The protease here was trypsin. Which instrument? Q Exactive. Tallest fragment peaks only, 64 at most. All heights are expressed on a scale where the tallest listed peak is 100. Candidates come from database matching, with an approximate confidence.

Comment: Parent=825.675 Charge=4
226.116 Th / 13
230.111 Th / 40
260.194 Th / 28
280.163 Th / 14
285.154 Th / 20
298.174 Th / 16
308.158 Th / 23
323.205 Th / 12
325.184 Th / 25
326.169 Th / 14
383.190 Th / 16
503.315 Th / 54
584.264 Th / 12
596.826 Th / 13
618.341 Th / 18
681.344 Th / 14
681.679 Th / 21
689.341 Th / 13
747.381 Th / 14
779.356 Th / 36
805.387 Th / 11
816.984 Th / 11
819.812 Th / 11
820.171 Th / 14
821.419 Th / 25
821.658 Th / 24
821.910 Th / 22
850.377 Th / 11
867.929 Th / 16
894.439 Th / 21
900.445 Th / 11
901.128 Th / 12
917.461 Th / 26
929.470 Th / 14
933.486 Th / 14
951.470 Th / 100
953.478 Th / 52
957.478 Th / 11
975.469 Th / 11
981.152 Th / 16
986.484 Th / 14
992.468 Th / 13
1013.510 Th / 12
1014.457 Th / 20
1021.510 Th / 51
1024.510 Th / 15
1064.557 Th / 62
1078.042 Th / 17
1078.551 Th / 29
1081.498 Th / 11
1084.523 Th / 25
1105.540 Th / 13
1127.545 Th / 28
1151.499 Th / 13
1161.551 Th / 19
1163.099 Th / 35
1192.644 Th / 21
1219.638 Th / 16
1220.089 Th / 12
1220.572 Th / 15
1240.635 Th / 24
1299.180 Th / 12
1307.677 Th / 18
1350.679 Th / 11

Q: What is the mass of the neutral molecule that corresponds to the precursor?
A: Multiplying (m/z − 1.00728) by 4 gives a neutral mass of 3298.671 Da.

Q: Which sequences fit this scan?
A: {"QTIGNSCGTIGLIHAVANNQDKLGFEDGSVLK": "99%"}

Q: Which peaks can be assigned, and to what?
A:
230.11: b2
260.19: y2
285.15: int(IGN)
325.18: b3-H2O
326.17: b3-NH3
383.19: b4-NH3
503.32: y5
584.26: b6-NH3
596.83: y11++
618.34: y6
681.34: y19+++
681.68: y19+++ isotope
689.34: b14-H2O++
747.38: y7
821.42: p-NH3++++
867.93: y16++
894.44: y8
900.45: y26+++
917.46: y17++
929.47: y27+++
951.47: y9
986.48: y29+++
1014.46: b11-H2O
1021.51: y19++
1064.56: y10
1078.04: y20++
1078.55: y20++ isotope
1127.55: b12-H2O
1163.10: y22++
1192.64: y11
1219.64: y23++
1240.64: b13-H2O
1307.68: y12

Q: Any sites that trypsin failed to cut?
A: The number of missed sites is 1: after K22.

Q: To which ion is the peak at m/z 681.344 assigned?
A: The ion at m/z 681.344 is y19+++, corresponding to the last 19 residues (HAVANNQDKLGFEDGSVLK), charge 3+.

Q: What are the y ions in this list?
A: y2, y5, y6, y7, y8, y9, y10, y11, y12, y16, y17, y19, y20, y22, y23, y26, y27 and y29.